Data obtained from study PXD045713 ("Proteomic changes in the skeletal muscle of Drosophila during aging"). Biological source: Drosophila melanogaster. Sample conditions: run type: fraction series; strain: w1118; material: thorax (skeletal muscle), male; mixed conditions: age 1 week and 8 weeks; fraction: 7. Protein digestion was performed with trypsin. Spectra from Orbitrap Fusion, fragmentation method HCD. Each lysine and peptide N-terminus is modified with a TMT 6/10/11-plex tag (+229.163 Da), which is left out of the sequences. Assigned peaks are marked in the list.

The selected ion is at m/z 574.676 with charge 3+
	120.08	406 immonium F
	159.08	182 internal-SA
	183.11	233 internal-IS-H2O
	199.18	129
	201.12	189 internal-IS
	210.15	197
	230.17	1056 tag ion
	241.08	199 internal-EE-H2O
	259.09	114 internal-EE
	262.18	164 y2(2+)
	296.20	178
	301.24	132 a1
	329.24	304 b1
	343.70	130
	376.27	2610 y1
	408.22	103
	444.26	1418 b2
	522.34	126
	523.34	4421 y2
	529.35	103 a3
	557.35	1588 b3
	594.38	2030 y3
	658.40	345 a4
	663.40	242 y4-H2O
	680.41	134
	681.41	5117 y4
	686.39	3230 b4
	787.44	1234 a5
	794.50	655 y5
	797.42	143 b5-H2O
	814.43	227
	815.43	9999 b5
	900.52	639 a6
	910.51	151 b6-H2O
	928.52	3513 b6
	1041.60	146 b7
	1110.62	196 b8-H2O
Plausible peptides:
#1 VDLEELISAFK (99%)
Modified residues: only the fixed ones; Elemental formula: C74[13C]8H134N14[15N]2O23; Calculated monoisotopic mass: 1721.0017 Da; Intensity explained: 97%; Backbone bonds with an ion: 10 of 10; Protein: GH25190p (SCaMC, Q8MR46); Organism: Drosophila melanogaster; Neutral mass: 1721.006 Da